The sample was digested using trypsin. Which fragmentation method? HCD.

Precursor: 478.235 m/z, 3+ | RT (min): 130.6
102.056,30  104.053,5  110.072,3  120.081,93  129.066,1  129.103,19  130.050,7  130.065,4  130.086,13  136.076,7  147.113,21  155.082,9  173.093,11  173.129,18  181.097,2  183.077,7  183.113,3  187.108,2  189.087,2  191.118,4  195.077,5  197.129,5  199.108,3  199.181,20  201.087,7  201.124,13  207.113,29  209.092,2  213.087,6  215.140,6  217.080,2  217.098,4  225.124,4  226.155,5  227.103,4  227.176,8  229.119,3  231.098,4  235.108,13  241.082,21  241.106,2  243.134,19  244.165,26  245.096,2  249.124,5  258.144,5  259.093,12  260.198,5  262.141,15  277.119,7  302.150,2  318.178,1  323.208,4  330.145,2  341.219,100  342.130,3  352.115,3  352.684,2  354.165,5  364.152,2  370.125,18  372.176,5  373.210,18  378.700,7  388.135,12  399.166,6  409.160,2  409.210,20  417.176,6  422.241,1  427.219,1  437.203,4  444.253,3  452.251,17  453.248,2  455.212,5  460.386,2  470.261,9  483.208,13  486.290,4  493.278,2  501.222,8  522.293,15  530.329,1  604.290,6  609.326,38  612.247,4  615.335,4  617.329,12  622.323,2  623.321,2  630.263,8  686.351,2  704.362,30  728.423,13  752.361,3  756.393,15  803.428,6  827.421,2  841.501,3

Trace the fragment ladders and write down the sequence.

The precursor m/z of 478.235 at charge 3+ translates to a neutral mass of 1431.683 Da.

Take water plus a proton (19.018) as the start and read the y series from the C-terminus:
y1 147.113: +128.095 = K
y2 244.165: +97.052 = P
y3 341.219: +97.054 = P
y4 470.261: +129.042 = E
y5 617.329: +147.068 = F
y6 704.362: +87.033 = S
y7 803.428: +99.066 = V
How far from the last y ion to MH+? 629.26 = an unassigned stretch

Stepping through the b ions from the N-terminus, beginning from a proton (1.007):
b2 259.093: +258.086 = a gap consistent with E + E
b3 388.135: +129.042 = E
b4 501.222: +113.087 = L/I
b5 630.263: +129.041 = E

Together the steps give (258.086 Da)ELEVSFEPPK, with each open stretch written as its mass. Leu and Ile weigh the same, so both are written L.

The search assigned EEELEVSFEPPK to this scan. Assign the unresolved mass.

EE weighs 258.085, for the gap of 258.086.
Peptide mass: 1431.677 Da (calculated).

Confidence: 0.99
Assignments: a1 at 102.056 | imm. F at 120.081 | y1-H2O at 129.103 | y1-NH3 at 130.086 | y1 at 147.113 | internal-VS at 187.108 | internal-EP-CO at 199.108 | internal-EV-CO at 201.124 | internal-SF-CO at 207.113 | internal-EP-H2O at 209.092 | internal-EL-CO at 215.140 | internal-SF-H2O at 217.098 | internal-EL-H2O at 225.124 | y2-H2O at 226.155 | internal-EP at 227.103 | internal-EV at 229.119 | a2 at 231.098 | internal-SF at 235.108 | b2-H2O at 241.082 | internal-EL at 243.134 | y2 at 244.165 | internal-FE-CO at 249.124 | b2 at 259.093 | internal-FE at 277.119 | y3-H2O at 323.208 | y3 at 341.219 | y6(2+) at 352.684 | internal-EEL-H2O at 354.165 | internal-SFE at 364.152 | b3-H2O at 370.125 | internal-EEL at 372.176 | b3 at 388.135 | y4-H2O at 452.251 | y4 at 470.261 | b4-H2O at 483.208 | b4 at 501.222 | b5-H2O at 612.247 | y5 at 617.329 | b5 at 630.263 | y6-H2O at 686.351 | y6 at 704.362 | y7 at 803.428